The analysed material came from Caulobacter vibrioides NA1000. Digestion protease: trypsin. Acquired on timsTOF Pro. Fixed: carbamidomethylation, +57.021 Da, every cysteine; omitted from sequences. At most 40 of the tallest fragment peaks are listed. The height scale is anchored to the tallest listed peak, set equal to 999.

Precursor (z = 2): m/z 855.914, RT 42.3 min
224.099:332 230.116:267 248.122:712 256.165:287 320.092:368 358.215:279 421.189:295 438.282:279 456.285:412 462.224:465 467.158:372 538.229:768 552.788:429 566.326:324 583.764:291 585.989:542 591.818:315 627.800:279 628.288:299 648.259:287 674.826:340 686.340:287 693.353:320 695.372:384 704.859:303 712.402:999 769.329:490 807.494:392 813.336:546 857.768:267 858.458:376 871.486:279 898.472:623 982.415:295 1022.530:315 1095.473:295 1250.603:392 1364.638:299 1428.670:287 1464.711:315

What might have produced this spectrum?
LAAISQQWFGM[Oxidation]DVTQ - 0.99

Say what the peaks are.
230.116 -> y2-H2O, 248.122 -> y2, 256.165 -> b3, 320.092 -> int GM[Oxidation]D, 456.285 -> b5, 462.224 -> y4, 467.158 -> int FGM[Oxidation]D, 566.326 -> b6-H2O, 648.259 -> y6-H2O, 695.372 -> b7-NH3, 712.402 -> b7, 813.336 -> y7, 898.472 -> b8, 982.415 -> y8-NH3, 1364.638 -> b12

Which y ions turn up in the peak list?
y2, y4 and y7.

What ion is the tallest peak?
What appears at m/z 712.402 is b7, namely the first 7 residues (LAAISQQ), charge 1+.

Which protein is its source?
Cystine-binding protein (CCNA_01508, A0A0H3C890), residues 247 to 261.